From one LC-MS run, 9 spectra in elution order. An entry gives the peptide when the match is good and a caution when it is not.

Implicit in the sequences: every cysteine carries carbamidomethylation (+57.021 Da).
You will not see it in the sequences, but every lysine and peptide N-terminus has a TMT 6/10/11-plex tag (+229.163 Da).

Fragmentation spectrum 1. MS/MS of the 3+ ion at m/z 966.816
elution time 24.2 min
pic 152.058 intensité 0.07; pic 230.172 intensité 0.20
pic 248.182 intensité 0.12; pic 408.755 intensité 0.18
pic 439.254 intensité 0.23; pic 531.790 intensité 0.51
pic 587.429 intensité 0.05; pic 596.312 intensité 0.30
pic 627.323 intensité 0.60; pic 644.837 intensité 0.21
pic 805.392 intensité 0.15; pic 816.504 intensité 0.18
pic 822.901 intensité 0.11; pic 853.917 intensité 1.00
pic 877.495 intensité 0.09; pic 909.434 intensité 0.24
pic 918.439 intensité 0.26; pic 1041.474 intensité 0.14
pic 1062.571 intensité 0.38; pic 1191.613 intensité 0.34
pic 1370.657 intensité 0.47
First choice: KNDMDEPPSGDFGGDEEKSR selected as M+1
Posterior probability: 90%
Modifications: only the fixed ones | Chemical formula: C113[13C]12H196N29[15N]3O44S | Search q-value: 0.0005 | Stretches of unproven order: N2-D3, M4-D5, P8-D11, F12-D15, E16-R20
Peaks accounted for:
pic 152.058 intensité 0.07 (n/a); pic 230.172 intensité 0.20 (tag ion)
pic 248.182 intensité 0.12 (n/a); pic 408.755 intensité 0.18 (b3++)
pic 439.254 intensité 0.23 (y5++); pic 531.790 intensité 0.51 (b5++)
pic 587.429 intensité 0.05 (b1+); pic 596.312 intensité 0.30 (b6++)
pic 627.323 intensité 0.60 (y9++); pic 644.837 intensité 0.21 (b7++)
pic 805.392 intensité 0.15 (y13++); pic 816.504 intensité 0.18 (b3+)
pic 822.901 intensité 0.11 (b11++); pic 853.917 intensité 1.00 (y14++)
pic 877.495 intensité 0.09 (y5+); pic 909.434 intensité 0.24 (y15-H2O++)
pic 918.439 intensité 0.26 (y15++); pic 1041.474 intensité 0.14 (y17++)
pic 1062.571 intensité 0.38 (b5+); pic 1191.613 intensité 0.34 (b6+)
pic 1370.657 intensité 0.47 (n/a)

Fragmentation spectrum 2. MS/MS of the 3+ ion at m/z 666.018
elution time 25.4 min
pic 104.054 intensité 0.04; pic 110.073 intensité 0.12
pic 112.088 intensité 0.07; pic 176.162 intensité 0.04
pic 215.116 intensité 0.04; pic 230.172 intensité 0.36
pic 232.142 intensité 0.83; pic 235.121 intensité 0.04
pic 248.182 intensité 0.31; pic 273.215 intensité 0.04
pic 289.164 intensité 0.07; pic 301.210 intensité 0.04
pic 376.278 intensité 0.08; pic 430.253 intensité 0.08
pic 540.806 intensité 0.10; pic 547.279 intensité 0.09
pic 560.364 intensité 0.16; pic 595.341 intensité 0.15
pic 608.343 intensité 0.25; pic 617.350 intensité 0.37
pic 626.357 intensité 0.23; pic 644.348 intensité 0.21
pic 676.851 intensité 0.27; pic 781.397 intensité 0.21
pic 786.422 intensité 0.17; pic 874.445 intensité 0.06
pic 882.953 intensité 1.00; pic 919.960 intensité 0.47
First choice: AEVDAAMAARPHSIDGR
Posterior probability: 90%
Modifications: only the fixed ones | Chemical formula: C80[13C]4H139N26[15N]O27S | Cleavage: one end was not made by the enzyme | Stretches of unproven order: V3-D4, M7-R10, P11-H12, S13-D15, G16-R17
Peaks accounted for:
pic 104.054 intensité 0.04 (Imm-M); pic 110.073 intensité 0.12 (Imm-H)
pic 112.088 intensité 0.07 (Imm-R-NH3); pic 176.162 intensité 0.04 (n/a)
pic 215.116 intensité 0.04 (y2-NH3+); pic 230.172 intensité 0.36 (tag ion)
pic 232.142 intensité 0.83 (y2+); pic 235.121 intensité 0.04 (internal-PH)
pic 248.182 intensité 0.31 (n/a); pic 273.215 intensité 0.04 (a1+)
pic 289.164 intensité 0.07 (n/a); pic 301.210 intensité 0.04 (b1+)
pic 376.278 intensité 0.08 (n/a); pic 430.253 intensité 0.08 (b2+)
pic 540.806 intensité 0.10 (n/a); pic 547.279 intensité 0.09 (y5+)
pic 560.364 intensité 0.16 (n/a); pic 595.341 intensité 0.15 (n/a)
pic 608.343 intensité 0.25 (n/a); pic 617.350 intensité 0.37 (n/a)
pic 626.357 intensité 0.23 (n/a); pic 644.348 intensité 0.21 (b4+)
pic 676.851 intensité 0.27 (y13++); pic 781.397 intensité 0.21 (y7+)
pic 786.422 intensité 0.17 (b6+); pic 874.445 intensité 0.06 (b15-NH3++)
pic 882.953 intensité 1.00 (b15++); pic 919.960 intensité 0.47 (n/a)

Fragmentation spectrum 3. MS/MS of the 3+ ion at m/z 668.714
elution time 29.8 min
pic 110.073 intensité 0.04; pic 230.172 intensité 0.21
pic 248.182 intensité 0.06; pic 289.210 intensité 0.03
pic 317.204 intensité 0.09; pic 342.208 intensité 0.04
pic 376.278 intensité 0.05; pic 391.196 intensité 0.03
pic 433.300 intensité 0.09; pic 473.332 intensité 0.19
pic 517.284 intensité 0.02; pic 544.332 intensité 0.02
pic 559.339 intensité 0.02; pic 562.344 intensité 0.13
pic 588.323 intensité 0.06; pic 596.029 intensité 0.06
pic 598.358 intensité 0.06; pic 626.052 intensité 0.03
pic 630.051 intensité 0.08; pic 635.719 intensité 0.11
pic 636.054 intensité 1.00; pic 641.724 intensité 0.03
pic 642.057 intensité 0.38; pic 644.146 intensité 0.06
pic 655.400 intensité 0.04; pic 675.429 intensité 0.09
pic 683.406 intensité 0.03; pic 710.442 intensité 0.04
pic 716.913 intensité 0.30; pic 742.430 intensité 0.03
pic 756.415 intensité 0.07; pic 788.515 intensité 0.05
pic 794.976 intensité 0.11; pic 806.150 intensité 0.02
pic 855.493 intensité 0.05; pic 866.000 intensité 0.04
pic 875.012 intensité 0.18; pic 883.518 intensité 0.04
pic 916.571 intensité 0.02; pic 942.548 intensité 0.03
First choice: SPQLSLSPRPAS[Phospho]PK selected as M+1
Posterior probability: 99%
Modifications: phosphorylation on S12 | Chemical formula: C80[13C]8H150N21[15N]2O27P | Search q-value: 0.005 | Stretches of unproven order: P2-L4, L6-S7, P8-R9, P10-S12
Peaks accounted for:
pic 110.073 intensité 0.04 (n/a); pic 230.172 intensité 0.21 (tag ion)
pic 248.182 intensité 0.06 (n/a); pic 289.210 intensité 0.03 (a1+)
pic 317.204 intensité 0.09 (b1+); pic 342.208 intensité 0.04 (n/a)
pic 376.278 intensité 0.05 (y1+); pic 391.196 intensité 0.03 (n/a)
pic 433.300 intensité 0.09 (n/a); pic 473.332 intensité 0.19 (y2+)
pic 517.284 intensité 0.02 (n/a); pic 544.332 intensité 0.02 (n/a)
pic 559.339 intensité 0.02 (n/a); pic 562.344 intensité 0.13 (n/a)
pic 588.323 intensité 0.06 (n/a); pic 596.029 intensité 0.06 (n/a)
pic 598.358 intensité 0.06 (b9++); pic 626.052 intensité 0.03 (n/a)
pic 630.051 intensité 0.08 (n/a); pic 635.719 intensité 0.11 (precursor-H3PO4+++)
pic 636.054 intensité 1.00 (precursor-H3PO4+++ 13C); pic 641.724 intensité 0.03 (n/a)
pic 642.057 intensité 0.38 (n/a); pic 644.146 intensité 0.06 (n/a)
pic 655.400 intensité 0.04 (b4+); pic 675.429 intensité 0.09 (n/a)
pic 683.406 intensité 0.03 (n/a); pic 710.442 intensité 0.04 (y5-H3PO4+)
pic 716.913 intensité 0.30 (b12-H3PO4++); pic 742.430 intensité 0.03 (b5+)
pic 756.415 intensité 0.07 (n/a); pic 788.515 intensité 0.05 (n/a)
pic 794.976 intensité 0.11 (y13-H3PO4++); pic 806.150 intensité 0.02 (n/a)
pic 855.493 intensité 0.05 (n/a); pic 866.000 intensité 0.04 (n/a)
pic 875.012 intensité 0.18 (n/a); pic 883.518 intensité 0.04 (n/a)
pic 916.571 intensité 0.02 (n/a); pic 942.548 intensité 0.03 (b7+)

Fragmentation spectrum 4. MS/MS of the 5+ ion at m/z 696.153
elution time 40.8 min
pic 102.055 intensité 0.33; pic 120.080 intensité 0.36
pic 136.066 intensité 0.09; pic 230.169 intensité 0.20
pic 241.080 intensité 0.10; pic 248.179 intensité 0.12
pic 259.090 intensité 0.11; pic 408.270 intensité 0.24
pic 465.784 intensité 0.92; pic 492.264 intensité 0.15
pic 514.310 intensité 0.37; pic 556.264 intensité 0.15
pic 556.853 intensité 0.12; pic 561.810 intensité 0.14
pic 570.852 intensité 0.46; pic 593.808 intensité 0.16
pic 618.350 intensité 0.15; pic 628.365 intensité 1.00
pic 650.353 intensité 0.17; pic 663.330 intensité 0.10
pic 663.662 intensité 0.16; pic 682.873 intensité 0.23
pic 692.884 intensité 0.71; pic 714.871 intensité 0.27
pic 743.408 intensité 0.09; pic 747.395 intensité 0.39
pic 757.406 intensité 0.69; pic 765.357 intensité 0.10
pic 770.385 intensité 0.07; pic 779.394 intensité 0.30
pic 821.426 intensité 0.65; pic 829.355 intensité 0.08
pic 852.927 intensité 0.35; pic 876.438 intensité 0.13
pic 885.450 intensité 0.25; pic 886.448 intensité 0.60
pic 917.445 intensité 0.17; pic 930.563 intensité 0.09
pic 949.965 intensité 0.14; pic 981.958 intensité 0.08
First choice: KIDDPIDEEEEFEELKGSEPHM[Oxidation]R selected as M+1
Posterior probability: 99%
Modifications: oxidation on M22 | Chemical formula: C142[13C]12H242N33[15N]3O52S | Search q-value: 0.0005 | Stretches of unproven order: K1-D3, G17-E19, P20-R23
Peaks accounted for:
pic 102.055 intensité 0.33 (Imm-E); pic 120.080 intensité 0.36 (Imm-F)
pic 136.066 intensité 0.09 (n/a); pic 230.169 intensité 0.20 (tag ion)
pic 241.080 intensité 0.10 (internal-EE-H2O); pic 248.179 intensité 0.12 (n/a)
pic 259.090 intensité 0.11 (internal-EE); pic 408.270 intensité 0.24 (b3++)
pic 465.784 intensité 0.92 (b4++); pic 492.264 intensité 0.15 (y4-CH4SO+)
pic 514.310 intensité 0.37 (b5++); pic 556.264 intensité 0.15 (y4+)
pic 556.853 intensité 0.12 (n/a); pic 561.810 intensité 0.14 (y8-CH4SO++)
pic 570.852 intensité 0.46 (b6++); pic 593.808 intensité 0.16 (y8++)
pic 618.350 intensité 0.15 (y9-CH4SO++); pic 628.365 intensité 1.00 (b7++)
pic 650.353 intensité 0.17 (y9++); pic 663.330 intensité 0.10 (n/a)
pic 663.662 intensité 0.16 (n/a); pic 682.873 intensité 0.23 (y10-CH4SO++)
pic 692.884 intensité 0.71 (b8++); pic 714.871 intensité 0.27 (y10++)
pic 743.408 intensité 0.09 (n/a); pic 747.395 intensité 0.39 (y11-CH4SO++)
pic 757.406 intensité 0.69 (b9++); pic 765.357 intensité 0.10 (y7-CH4SO+)
pic 770.385 intensité 0.07 (y11-H2O++); pic 779.394 intensité 0.30 (y11++)
pic 821.426 intensité 0.65 (n/a); pic 829.355 intensité 0.08 (y7+)
pic 852.927 intensité 0.35 (y12++); pic 876.438 intensité 0.13 (n/a)
pic 885.450 intensité 0.25 (y13-CH4SO++); pic 886.448 intensité 0.60 (b11++)
pic 917.445 intensité 0.17 (y13++); pic 930.563 intensité 0.09 (b4+)
pic 949.965 intensité 0.14 (n/a); pic 981.958 intensité 0.08 (n/a)

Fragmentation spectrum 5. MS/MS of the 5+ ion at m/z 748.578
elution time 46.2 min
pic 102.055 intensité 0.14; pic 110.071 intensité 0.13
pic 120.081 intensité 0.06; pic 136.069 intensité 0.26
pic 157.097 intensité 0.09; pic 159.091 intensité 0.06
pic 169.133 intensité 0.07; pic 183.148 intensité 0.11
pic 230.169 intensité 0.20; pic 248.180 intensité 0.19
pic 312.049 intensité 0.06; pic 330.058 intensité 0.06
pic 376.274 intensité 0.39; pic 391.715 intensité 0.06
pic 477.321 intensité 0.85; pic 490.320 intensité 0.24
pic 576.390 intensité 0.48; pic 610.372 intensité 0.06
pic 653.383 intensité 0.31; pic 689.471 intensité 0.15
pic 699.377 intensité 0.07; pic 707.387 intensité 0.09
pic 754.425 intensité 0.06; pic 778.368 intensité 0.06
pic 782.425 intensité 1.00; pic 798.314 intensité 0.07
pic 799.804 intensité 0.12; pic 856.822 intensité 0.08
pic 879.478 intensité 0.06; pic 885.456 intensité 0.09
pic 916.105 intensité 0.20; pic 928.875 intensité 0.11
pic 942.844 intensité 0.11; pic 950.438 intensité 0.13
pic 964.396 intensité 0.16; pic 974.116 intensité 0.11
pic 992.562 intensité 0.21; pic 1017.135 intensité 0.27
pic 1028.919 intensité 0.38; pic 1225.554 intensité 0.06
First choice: FLYEPLPVESHLDHCMHDHFNAEIVTK selected as M+2
Posterior probability: 75%
Also possible: FLYEPLPVESHLDHCMHDHFN[Deamidated]AEIVTK selected as M+1, 15%
Peaks accounted for for the leading candidate:
pic 102.055 intensité 0.14 (Imm-E); pic 110.071 intensité 0.13 (Imm-H)
pic 120.081 intensité 0.06 (Imm-F); pic 136.069 intensité 0.26 (n/a)
pic 157.097 intensité 0.09 (n/a); pic 159.091 intensité 0.06 (n/a)
pic 169.133 intensité 0.07 (n/a); pic 183.148 intensité 0.11 (n/a)
pic 230.169 intensité 0.20 (tag ion); pic 248.180 intensité 0.19 (n/a)
pic 312.049 intensité 0.06 (n/a); pic 330.058 intensité 0.06 (n/a)
pic 376.274 intensité 0.39 (y1+); pic 391.715 intensité 0.06 (n/a)
pic 477.321 intensité 0.85 (y2+); pic 490.320 intensité 0.24 (b2+)
pic 576.390 intensité 0.48 (y3+); pic 610.372 intensité 0.06 (n/a)
pic 653.383 intensité 0.31 (b3+); pic 689.471 intensité 0.15 (y4+)
pic 699.377 intensité 0.07 (n/a); pic 707.387 intensité 0.09 (n/a)
pic 754.425 intensité 0.06 (a4+); pic 778.368 intensité 0.06 (y17+++)
pic 782.425 intensité 1.00 (b4+); pic 798.314 intensité 0.07 (n/a)
pic 799.804 intensité 0.12 (n/a); pic 856.822 intensité 0.08 (n/a)
pic 879.478 intensité 0.06 (b5+); pic 885.456 intensité 0.09 (n/a)
pic 916.105 intensité 0.20 (n/a); pic 928.875 intensité 0.11 (n/a)
pic 942.844 intensité 0.11 (n/a); pic 950.438 intensité 0.13 (n/a)
pic 964.396 intensité 0.16 (n/a); pic 974.116 intensité 0.11 (n/a)
pic 992.562 intensité 0.21 (b6+); pic 1017.135 intensité 0.27 (n/a)
pic 1028.919 intensité 0.38 (n/a); pic 1225.554 intensité 0.06 (n/a)

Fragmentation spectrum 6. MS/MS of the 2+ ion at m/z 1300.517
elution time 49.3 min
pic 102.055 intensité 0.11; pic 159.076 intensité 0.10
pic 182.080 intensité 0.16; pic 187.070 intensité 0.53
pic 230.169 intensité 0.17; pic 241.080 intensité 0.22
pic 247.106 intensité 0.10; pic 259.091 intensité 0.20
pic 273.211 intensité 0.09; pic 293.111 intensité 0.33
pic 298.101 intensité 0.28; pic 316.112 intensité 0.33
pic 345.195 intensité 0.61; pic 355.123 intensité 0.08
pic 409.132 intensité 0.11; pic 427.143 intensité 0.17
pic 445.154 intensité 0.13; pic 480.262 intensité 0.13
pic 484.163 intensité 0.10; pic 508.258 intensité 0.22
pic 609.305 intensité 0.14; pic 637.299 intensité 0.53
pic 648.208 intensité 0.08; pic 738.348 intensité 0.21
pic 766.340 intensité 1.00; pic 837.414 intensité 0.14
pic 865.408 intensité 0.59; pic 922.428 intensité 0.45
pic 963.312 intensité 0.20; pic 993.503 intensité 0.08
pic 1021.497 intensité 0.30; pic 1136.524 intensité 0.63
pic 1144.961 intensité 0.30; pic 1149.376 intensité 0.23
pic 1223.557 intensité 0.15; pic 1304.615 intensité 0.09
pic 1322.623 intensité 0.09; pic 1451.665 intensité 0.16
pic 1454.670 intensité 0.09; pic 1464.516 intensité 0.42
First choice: DYEEVGVDSVEGEGEEEGEEY + a sodium ion in place of a proton (+21.982 Da) (site open)
Posterior probability: 90%
Peaks accounted for:
pic 102.055 intensité 0.11 (Imm-E); pic 159.076 intensité 0.10 (internal-EG-CO)
pic 182.080 intensité 0.16 (y1+); pic 187.070 intensité 0.53 (internal-EG)
pic 230.169 intensité 0.17 (tag ion); pic 241.080 intensité 0.22 (internal-EE-H2O)
pic 247.106 intensité 0.10 (n/a); pic 259.091 intensité 0.20 (internal-EE)
pic 273.211 intensité 0.09 (n/a); pic 293.111 intensité 0.33 (y2-H2O+)
pic 298.101 intensité 0.28 (internal-EGE-H2O); pic 316.112 intensité 0.33 (internal-EGE)
pic 345.195 intensité 0.61 (b1+); pic 355.123 intensité 0.08 (n/a)
pic 409.132 intensité 0.11 (n/a); pic 427.143 intensité 0.17 (n/a)
pic 445.154 intensité 0.13 (internal-EGEE); pic 480.262 intensité 0.13 (a2+)
pic 484.163 intensité 0.10 (n/a); pic 508.258 intensité 0.22 (b2+)
pic 609.305 intensité 0.14 (a3+); pic 637.299 intensité 0.53 (b3+)
pic 648.208 intensité 0.08 (y5+); pic 738.348 intensité 0.21 (a4+)
pic 766.340 intensité 1.00 (b4+); pic 837.414 intensité 0.14 (a5+)
pic 865.408 intensité 0.59 (b5+); pic 922.428 intensité 0.45 (b6+)
pic 963.312 intensité 0.20 (y8+); pic 993.503 intensité 0.08 (a7+)
pic 1021.497 intensité 0.30 (b7+); pic 1136.524 intensité 0.63 (b8+)
pic 1144.961 intensité 0.30 (n/a); pic 1149.376 intensité 0.23 (y10+)
pic 1223.557 intensité 0.15 (b9+); pic 1304.615 intensité 0.09 (b10-H2O+)
pic 1322.623 intensité 0.09 (b10+); pic 1451.665 intensité 0.16 (b11+)
pic 1454.670 intensité 0.09 (n/a); pic 1464.516 intensité 0.42 (y13+)

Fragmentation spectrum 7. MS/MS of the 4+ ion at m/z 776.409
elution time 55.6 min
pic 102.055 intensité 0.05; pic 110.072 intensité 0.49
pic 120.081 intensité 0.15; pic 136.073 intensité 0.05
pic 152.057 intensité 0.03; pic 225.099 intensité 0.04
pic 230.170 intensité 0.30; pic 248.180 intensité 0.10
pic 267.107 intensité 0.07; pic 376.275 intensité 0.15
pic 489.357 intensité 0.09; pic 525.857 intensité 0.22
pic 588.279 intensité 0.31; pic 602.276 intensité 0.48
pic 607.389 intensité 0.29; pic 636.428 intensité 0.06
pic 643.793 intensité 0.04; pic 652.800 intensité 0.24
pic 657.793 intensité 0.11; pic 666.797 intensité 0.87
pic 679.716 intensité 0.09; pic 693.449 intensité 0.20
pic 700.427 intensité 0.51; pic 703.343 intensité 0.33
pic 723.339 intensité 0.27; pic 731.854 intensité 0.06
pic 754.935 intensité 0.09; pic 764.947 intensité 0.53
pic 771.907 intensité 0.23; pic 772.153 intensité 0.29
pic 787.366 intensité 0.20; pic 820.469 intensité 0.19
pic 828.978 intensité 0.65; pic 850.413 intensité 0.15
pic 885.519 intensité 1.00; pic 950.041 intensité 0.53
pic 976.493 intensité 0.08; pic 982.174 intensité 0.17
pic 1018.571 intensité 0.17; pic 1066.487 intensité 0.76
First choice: ENTEFTDHELQEWYKGFLK selected as M+1
Posterior probability: 99%
Modifications: only the fixed ones | Chemical formula: C135[13C]12H216N29[15N]3O41 | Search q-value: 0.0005 | Stretches of unproven order: E1-E4, T6-D7
Peaks accounted for:
pic 102.055 intensité 0.05 (Imm-E); pic 110.072 intensité 0.49 (Imm-H)
pic 120.081 intensité 0.15 (Imm-F); pic 136.073 intensité 0.05 (n/a)
pic 152.057 intensité 0.03 (n/a); pic 225.099 intensité 0.04 (n/a)
pic 230.170 intensité 0.30 (tag ion); pic 248.180 intensité 0.10 (n/a)
pic 267.107 intensité 0.07 (internal-HE); pic 376.275 intensité 0.15 (y1+)
pic 489.357 intensité 0.09 (y2+); pic 525.857 intensité 0.22 (y5++)
pic 588.279 intensité 0.31 (n/a); pic 602.276 intensité 0.48 (b8++)
pic 607.389 intensité 0.29 (y6++); pic 636.428 intensité 0.06 (y3+)
pic 643.793 intensité 0.04 (n/a); pic 652.800 intensité 0.24 (n/a)
pic 657.793 intensité 0.11 (b9-H2O++); pic 666.797 intensité 0.87 (b9++)
pic 679.716 intensité 0.09 (n/a); pic 693.449 intensité 0.20 (y4+)
pic 700.427 intensité 0.51 (y7++); pic 703.343 intensité 0.33 (b4+)
pic 723.339 intensité 0.27 (b10++); pic 731.854 intensité 0.06 (n/a)
pic 754.935 intensité 0.09 (n/a); pic 764.947 intensité 0.53 (y8++)
pic 771.907 intensité 0.23 (precursor-NH3++++); pic 772.153 intensité 0.29 (precursor-NH3++++ 13C)
pic 787.366 intensité 0.20 (b11++); pic 820.469 intensité 0.19 (y9-NH3++)
pic 828.978 intensité 0.65 (y9++); pic 850.413 intensité 0.15 (b5+)
pic 885.519 intensité 1.00 (y10++); pic 950.041 intensité 0.53 (y11++)
pic 976.493 intensité 0.08 (n/a); pic 982.174 intensité 0.17 (n/a)
pic 1018.571 intensité 0.17 (y12++); pic 1066.487 intensité 0.76 (b7+)

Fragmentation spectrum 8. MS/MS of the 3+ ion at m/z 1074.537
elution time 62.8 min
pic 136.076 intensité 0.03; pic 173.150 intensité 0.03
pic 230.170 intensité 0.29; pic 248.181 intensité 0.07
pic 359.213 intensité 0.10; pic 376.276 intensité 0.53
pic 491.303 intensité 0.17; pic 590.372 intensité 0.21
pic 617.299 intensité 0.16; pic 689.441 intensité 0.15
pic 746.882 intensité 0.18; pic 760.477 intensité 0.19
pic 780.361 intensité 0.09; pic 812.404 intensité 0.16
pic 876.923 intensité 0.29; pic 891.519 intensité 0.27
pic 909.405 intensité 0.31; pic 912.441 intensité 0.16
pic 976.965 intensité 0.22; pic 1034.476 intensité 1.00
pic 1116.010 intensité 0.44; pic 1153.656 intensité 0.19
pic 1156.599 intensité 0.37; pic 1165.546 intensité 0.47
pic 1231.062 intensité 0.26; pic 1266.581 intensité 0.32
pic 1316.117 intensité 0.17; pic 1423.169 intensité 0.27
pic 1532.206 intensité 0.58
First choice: EEEYEPEKMEAEDYVMAVVDK selected as M+1
Posterior probability: 99%
Modifications: only the fixed ones | Chemical formula: C133[13C]12H225N26[15N]3O48S2 | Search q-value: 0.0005 | Stretches of unproven order: P6-K8
Peaks accounted for:
pic 136.076 intensité 0.03 (Imm-Y); pic 173.150 intensité 0.03 (n/a)
pic 230.170 intensité 0.29 (tag ion); pic 248.181 intensité 0.07 (n/a)
pic 359.213 intensité 0.10 (b1+); pic 376.276 intensité 0.53 (y1+)
pic 491.303 intensité 0.17 (y2+); pic 590.372 intensité 0.21 (y3+)
pic 617.299 intensité 0.16 (b3+); pic 689.441 intensité 0.15 (y4+)
pic 746.882 intensité 0.18 (b8++); pic 760.477 intensité 0.19 (y5+)
pic 780.361 intensité 0.09 (b4+); pic 812.404 intensité 0.16 (b9++)
pic 876.923 intensité 0.29 (b10++); pic 891.519 intensité 0.27 (y6+)
pic 909.405 intensité 0.31 (b5+); pic 912.441 intensité 0.16 (b11++)
pic 976.965 intensité 0.22 (b12++); pic 1034.476 intensité 1.00 (b13++)
pic 1116.010 intensité 0.44 (b14++); pic 1153.656 intensité 0.19 (y8+)
pic 1156.599 intensité 0.37 (y16++); pic 1165.546 intensité 0.47 (b15++)
pic 1231.062 intensité 0.26 (b16++); pic 1266.581 intensité 0.32 (b17++)
pic 1316.117 intensité 0.17 (b18++); pic 1423.169 intensité 0.27 (b20++)
pic 1532.206 intensité 0.58 (n/a)

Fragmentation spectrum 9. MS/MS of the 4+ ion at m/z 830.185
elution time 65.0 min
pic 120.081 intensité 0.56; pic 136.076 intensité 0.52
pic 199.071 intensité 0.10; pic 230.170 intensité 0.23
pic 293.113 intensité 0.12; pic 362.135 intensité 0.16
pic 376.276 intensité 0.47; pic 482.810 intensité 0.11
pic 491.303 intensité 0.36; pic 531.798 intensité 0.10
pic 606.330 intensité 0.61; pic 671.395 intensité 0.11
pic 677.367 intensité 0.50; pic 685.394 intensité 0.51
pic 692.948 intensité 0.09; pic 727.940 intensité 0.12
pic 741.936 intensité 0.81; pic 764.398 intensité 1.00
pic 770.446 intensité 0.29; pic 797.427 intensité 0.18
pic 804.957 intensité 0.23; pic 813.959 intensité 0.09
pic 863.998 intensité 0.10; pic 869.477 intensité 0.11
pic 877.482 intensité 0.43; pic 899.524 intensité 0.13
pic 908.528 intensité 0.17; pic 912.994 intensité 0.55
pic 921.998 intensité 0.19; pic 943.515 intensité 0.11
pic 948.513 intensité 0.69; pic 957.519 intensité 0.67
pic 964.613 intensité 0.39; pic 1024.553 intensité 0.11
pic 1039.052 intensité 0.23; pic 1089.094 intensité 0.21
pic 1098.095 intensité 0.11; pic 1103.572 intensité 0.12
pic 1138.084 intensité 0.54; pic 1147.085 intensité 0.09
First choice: VLS[Phospho]PLRSPPLIGSESAYESFLSADDK selected as M+1
Posterior probability: 85%
Also possible: VLSPLRS[Phospho]PPLIGSESAYESFLSADDK selected as M+1, 15%
Modifications: phosphorylation on S3 | Chemical formula: C140[13C]8H237N32[15N]2O49P | Stretches of unproven order: V1-S7, P8-L10, E14-S15
Peaks accounted for for the leading candidate:
pic 120.081 intensité 0.56 (Imm-F); pic 136.076 intensité 0.52 (Imm-Y)
pic 199.071 intensité 0.10 (n/a); pic 230.170 intensité 0.23 (tag ion)
pic 293.113 intensité 0.12 (internal-YE); pic 362.135 intensité 0.16 (n/a)
pic 376.276 intensité 0.47 (y1+); pic 482.810 intensité 0.11 (b7-H3PO4++)
pic 491.303 intensité 0.36 (y2+); pic 531.798 intensité 0.10 (b7++)
pic 606.330 intensité 0.61 (y3+); pic 671.395 intensité 0.11 (n/a)
pic 677.367 intensité 0.50 (y4+); pic 685.394 intensité 0.51 (b10++)
pic 692.948 intensité 0.09 (b11-H3PO4++); pic 727.940 intensité 0.12 (n/a)
pic 741.936 intensité 0.81 (b11++); pic 764.398 intensité 1.00 (y5+)
pic 770.446 intensité 0.29 (b12++); pic 797.427 intensité 0.18 (n/a)
pic 804.957 intensité 0.23 (b13-H2O++); pic 813.959 intensité 0.09 (b13++)
pic 863.998 intensité 0.10 (n/a); pic 869.477 intensité 0.11 (b14-H2O++)
pic 877.482 intensité 0.43 (y6+); pic 899.524 intensité 0.13 (n/a)
pic 908.528 intensité 0.17 (b16-H3PO4++); pic 912.994 intensité 0.55 (b15-H2O++)
pic 921.998 intensité 0.19 (b15++); pic 943.515 intensité 0.11 (n/a)
pic 948.513 intensité 0.69 (b16-H2O++); pic 957.519 intensité 0.67 (b16++)
pic 964.613 intensité 0.39 (b7-H3PO4+); pic 1024.553 intensité 0.11 (y7+)
pic 1039.052 intensité 0.23 (b17++); pic 1089.094 intensité 0.21 (n/a)
pic 1098.095 intensité 0.11 (b19-H3PO4++); pic 1103.572 intensité 0.12 (b18++)
pic 1138.084 intensité 0.54 (b19-H2O++); pic 1147.085 intensité 0.09 (b19++)

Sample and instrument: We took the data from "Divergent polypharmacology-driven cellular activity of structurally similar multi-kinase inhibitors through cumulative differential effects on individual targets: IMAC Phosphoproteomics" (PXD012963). Biological source: Homo sapiens. Sample conditions: strain: NCI-H1155; material: cells; health: lung cancer cell line; dose: 1 µM; time: 3 h; extract: IMAC phosphopeptide enrichment; tmt channels: DMSO vehicle, foretinib, cabozantinib (duplicates each). Digest: trypsin. The experiment used Q Exactive as its mass spectrometer.